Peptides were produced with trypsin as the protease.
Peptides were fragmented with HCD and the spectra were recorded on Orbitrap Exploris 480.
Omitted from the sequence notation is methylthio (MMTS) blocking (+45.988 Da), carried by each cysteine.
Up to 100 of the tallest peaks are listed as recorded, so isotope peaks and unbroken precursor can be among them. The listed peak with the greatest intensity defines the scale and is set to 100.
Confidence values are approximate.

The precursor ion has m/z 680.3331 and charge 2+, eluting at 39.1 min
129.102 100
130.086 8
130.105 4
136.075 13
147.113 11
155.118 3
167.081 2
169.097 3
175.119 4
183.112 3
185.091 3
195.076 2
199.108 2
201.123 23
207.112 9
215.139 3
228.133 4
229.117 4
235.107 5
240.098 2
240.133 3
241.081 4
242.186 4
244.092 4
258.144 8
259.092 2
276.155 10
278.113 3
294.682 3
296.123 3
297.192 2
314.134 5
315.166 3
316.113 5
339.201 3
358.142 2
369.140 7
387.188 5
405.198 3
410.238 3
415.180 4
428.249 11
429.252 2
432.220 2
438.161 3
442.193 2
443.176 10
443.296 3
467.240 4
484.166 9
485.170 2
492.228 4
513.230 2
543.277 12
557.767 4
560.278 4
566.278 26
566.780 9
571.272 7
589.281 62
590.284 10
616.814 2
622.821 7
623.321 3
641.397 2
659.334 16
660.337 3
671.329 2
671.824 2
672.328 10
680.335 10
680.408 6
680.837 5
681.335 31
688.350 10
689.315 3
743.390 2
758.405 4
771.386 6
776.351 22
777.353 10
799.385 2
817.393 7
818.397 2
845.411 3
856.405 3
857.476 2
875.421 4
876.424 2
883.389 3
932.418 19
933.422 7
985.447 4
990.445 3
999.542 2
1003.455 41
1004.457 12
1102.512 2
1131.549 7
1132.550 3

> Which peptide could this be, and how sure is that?
DLKADEVPSEEK
Conf.: almost certain
Alternatives: none close

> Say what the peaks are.
* 129.102 = y1-H2O+
* 589.281 = y5+
* 1003.455 = y9+
* 566.278 = y10++
* 201.123 = a2+
* 932.418 = y8+
* 1004.457 = y9+ iso1
* 543.277 = b5+
* 147.113 = y1+
* 428.249 = b4+
* 680.335 = p++
* 590.284 = y5+ iso1
* 688.350 = y6+
* 443.176 = int PSEE
* 276.155 = y2+
* 566.780 = y10++ iso1
* 130.086 = y1-NH3+
* 258.144 = y2-H2O+
* 1131.549 = y10+
* 817.393 = y7+
* 933.422 = y8+ iso1
* 622.821 = y11++
* 571.272 = y5-H2O+
* 771.386 = b7+
* 314.134 = int PSE
* 680.837 = p++ iso1
* 387.188 = y3-H2O+
* 316.113 = int ADE
* 557.767 = y10-NH3++
* 241.081 = int EE-H2O
* 415.180 = int ADEV
* 492.228 = y4+
* 229.117 = b2+
* 242.186 = int LK
* 985.447 = y9-H2O+
* 130.105 = y1-H2O+ iso1
* 296.123 = int PSE-H2O
* 410.238 = b4-H2O+
* 339.201 = b3-H2O+
* 1132.550 = y10+ iso1
* 623.321 = y11++ iso1
* 315.166 = int KAD
* 185.091 = int PS
* 405.198 = y3+
* 799.385 = y7-H2O+
* 671.329 = p-H2O++
* 818.397 = y7+ iso1
* 743.390 = a7+
* 429.252 = b4+ iso1
* 167.081 = int PS-H2O
* 671.824 = p-H2O++ iso1
* 259.092 = int EE

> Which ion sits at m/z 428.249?
Ion b4+ is the peak at m/z 428.249: the first 4 residues (DLKA), charge 1+.

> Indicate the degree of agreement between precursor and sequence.
The deviation from the calculated m/z of 680.3355 is -3.6 ppm.

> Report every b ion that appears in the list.
b2, b4, b5 and b7.